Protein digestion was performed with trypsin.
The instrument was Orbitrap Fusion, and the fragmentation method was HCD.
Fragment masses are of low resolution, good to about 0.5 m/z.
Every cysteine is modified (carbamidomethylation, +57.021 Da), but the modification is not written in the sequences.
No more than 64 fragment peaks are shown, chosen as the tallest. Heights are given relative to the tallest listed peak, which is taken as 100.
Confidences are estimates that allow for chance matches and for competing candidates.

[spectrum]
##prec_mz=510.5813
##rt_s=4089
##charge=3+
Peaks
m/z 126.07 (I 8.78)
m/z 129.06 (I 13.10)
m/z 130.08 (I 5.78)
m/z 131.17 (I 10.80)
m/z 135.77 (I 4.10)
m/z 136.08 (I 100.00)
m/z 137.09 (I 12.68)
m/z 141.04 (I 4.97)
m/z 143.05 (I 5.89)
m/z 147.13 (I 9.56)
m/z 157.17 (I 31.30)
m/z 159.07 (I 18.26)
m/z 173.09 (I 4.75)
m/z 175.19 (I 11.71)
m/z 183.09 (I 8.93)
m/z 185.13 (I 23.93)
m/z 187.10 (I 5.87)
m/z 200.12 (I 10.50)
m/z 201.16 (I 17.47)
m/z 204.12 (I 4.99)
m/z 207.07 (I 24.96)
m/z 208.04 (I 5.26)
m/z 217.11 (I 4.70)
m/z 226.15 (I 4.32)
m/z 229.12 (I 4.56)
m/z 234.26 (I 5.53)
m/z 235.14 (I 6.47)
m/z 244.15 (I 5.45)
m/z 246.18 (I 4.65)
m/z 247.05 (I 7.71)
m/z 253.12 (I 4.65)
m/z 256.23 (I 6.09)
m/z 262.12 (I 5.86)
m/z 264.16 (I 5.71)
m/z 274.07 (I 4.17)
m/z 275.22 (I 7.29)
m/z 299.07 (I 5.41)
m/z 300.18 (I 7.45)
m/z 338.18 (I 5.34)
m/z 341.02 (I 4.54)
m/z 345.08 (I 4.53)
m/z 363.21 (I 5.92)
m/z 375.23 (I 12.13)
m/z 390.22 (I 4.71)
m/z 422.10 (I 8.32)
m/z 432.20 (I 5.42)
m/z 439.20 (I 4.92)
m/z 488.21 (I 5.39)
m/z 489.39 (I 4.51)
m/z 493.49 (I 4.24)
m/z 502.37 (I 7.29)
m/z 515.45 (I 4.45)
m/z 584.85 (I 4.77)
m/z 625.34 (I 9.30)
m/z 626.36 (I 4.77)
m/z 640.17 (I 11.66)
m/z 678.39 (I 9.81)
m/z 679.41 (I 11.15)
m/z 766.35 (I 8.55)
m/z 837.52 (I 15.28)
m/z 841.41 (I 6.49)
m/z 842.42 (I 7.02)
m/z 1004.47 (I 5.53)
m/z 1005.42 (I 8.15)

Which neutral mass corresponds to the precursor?
Subtract 1.00728 from the m/z and multiply the result by 3: 1528.722 Da.

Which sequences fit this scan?
1. YAQYYTDHLLSR: 99%

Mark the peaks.
Y immonium = 136.08, y(1)-H2O = 157.17, a(2) = 207.07, y(3) = 375.23, y(1) = 175.19, b(11)²⁺ = 678.39, y(5) = 625.34, y(7) = 841.41, b(2) = 235.14, b(3) = 363.21, y(2) = 262.12, y(8) = 1004.47, y(2)-H2O = 244.15, y(4) = 488.21, y(5) M+1 = 626.36, b(2)-H2O = 217.11

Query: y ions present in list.
y1, y2, y3, y4, y5, y7 and y8.

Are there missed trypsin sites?
Zero missed sites.

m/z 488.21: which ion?
m/z 488.21 is labelled y(4), which refers to the last 4 residues (LLSR), charge 1+.